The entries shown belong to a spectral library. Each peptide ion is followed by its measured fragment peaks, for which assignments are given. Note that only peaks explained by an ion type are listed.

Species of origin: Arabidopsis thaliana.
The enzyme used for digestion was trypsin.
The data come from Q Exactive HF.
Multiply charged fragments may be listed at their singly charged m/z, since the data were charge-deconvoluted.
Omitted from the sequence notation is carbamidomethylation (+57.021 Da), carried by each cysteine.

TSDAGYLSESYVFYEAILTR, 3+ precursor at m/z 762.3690
BEGIN PEAKS
> [161.092,5%] "a(2)"
> [175.120,15%] "y(1)"
> [187.071,8%] "int. DA"
> [189.087,7%] "b(2)"
> [201.123,1%] "int. LS"
> [217.081,2%] "int. SE"
> [219.150,6%] "int. VF-CO"
> [247.143,3%] "int. VF"
> [276.166,19%] "y(2)"
> [283.143,15%] "int. FY-CO"
> [286.103,9%] "b(3)-H2O"
> [293.112,9%] "int. YE"
> [304.113,8%] "b(3)"
> [311.140,8%] "int. FY"
> [364.149,5%] "int. YEA"
> [372.226,1%] "y(3)-NH3"
> [375.151,4%] "b(4)"
> [389.250,26%] "y(3)"
> [407.156,3%] "int. DAGY"
> [414.160,3%] "b(5)-H2O"
> [432.173,3%] "b(5)"
> [440.181,4%] "int. FYE"
> [502.334,27%] "y(4)"
> [567.239,4%] "a(6)"
> [573.372,51%] "y(5)"
> [577.220,6%] "b(6)-H2O"
> [595.235,11%] "b(6)"
> [690.309,7%] "b(7)-H2O"
> [702.415,61%] "y(6)"
> [708.320,14%] "b(7)"
> [777.347,7%] "b(8)-H2O"
> [795.351,4%] "b(8)"
> [865.477,75%] "y(7)"
> [906.379,3%] "b(9)-H2O"
> [924.392,5%] "b(9)"
> [993.415,14%] "b(10)-H2O"
> [1011.426,5%] "b(10)"
> [1012.548,100%] "y(8)"
> [1111.614,31%] "y(9)"
> [1156.479,7%] "b(11)-H2O"
> [1174.484,7%] "b(11)"
> [1420.626,3%] "b(13)"
END PEAKS
Match probability: 99%

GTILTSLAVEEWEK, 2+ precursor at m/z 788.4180
BEGIN PEAKS
> [129.103,7%] "y(1)-H2O"
> [130.086,8%] "y(1)-NH3"
> [131.081,3%] "a(2)"
> [141.066,4%] "b(2)-H2O"
> [143.118,10%] "int. AV-CO"
> [147.113,8%] "y(1)"
> [159.077,8%] "b(2)"
> [159.092,6%] "W immonium"
> [171.112,8%] "int. AV"
> [173.129,6%] "int. SL-CO"
> [185.129,4%] "int. LA"
> [187.144,8%] "int. TI-CO"
> [197.129,4%] "int. TI-H2O"
> [199.180,11%] "int. IL-CO"
> [201.123,7%] "int. SL"
> [215.139,12%] "int. TI"
> [227.175,9%] "int. IL"
> [244.166,9%] "a(3)"
> [254.150,95%] "b(3)-H2O"
> [258.144,8%] "y(2)-H2O"
> [272.160,45%] "b(3)"
> [276.155,9%] "y(2)"
> [316.130,4%] "int. EW"
> [357.250,7%] "a(4)"
> [373.208,13%] "int. TSLA"
> [385.246,13%] "b(4)"
> [429.199,4%] "int. AVEE"
> [462.235,28%] "y(3)"
> [468.283,8%] "b(5)-H2O"
> [486.294,9%] "b(5)"
> [573.266,4%] "y(4)-H2O"
> [591.278,20%] "y(4)"
> [720.319,29%] "y(5)"
> [819.385,37%] "y(6)"
> [890.421,66%] "y(7)"
> [1003.509,32%] "y(8)"
> [1090.542,70%] "y(9)"
> [1191.589,100%] "y(10)"
> [1286.657,6%] "y(11)-H2O"
> [1304.676,38%] "y(11)"
> [1399.742,5%] "y(12)-H2O"
END PEAKS
Match probability: 99%